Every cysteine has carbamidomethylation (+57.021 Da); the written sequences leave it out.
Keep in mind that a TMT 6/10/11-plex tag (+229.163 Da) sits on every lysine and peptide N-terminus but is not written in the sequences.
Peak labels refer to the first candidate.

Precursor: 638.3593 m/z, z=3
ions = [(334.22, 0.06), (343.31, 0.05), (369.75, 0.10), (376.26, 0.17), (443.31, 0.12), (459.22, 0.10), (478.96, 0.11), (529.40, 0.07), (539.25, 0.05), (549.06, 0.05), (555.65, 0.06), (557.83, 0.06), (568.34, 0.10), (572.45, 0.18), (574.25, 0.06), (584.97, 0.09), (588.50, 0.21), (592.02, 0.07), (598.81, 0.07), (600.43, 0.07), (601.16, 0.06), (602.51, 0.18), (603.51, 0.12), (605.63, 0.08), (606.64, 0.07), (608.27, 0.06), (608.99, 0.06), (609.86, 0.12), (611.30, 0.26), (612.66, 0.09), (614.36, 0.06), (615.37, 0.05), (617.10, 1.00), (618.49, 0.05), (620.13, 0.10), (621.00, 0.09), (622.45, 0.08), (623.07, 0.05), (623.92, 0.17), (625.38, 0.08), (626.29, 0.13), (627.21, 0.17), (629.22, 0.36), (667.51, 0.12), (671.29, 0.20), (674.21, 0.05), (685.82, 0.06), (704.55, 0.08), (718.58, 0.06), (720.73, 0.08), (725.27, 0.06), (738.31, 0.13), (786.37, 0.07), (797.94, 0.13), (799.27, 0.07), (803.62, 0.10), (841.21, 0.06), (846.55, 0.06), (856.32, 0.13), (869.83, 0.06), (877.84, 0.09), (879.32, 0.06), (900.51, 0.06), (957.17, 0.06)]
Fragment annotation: 343.31 b1 | 459.22 y3 | 478.96 b7^2 | 557.83 b9^2 | 568.34 b3 | 572.45 y4 | 588.50 y10^2 | 623.92 y11^2 | 667.51 b4 | 671.29 y5 | 738.31 b5 | 856.32 y7
Rank 1: LPQVAM(+15.99)ATGQVLFHR, confident
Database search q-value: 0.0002
From protein: Cyclin-L1 (CCNL1, Q9UK58)
Location: 99-113
Protein's organism: Homo sapiens
Precursor neutral mass: 1912.056 Da

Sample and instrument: Material from Homo sapiens was analysed. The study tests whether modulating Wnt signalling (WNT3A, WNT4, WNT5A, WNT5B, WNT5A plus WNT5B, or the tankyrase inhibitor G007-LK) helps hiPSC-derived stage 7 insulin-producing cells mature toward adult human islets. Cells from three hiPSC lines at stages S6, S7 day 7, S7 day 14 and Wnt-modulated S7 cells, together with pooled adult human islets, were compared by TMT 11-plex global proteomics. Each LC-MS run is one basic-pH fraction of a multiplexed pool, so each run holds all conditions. Proteolytic enzyme: trypsin. Fragmentation: CID; instrument: Orbitrap Fusion. Fragment m/z values are accurate only to about 0.5.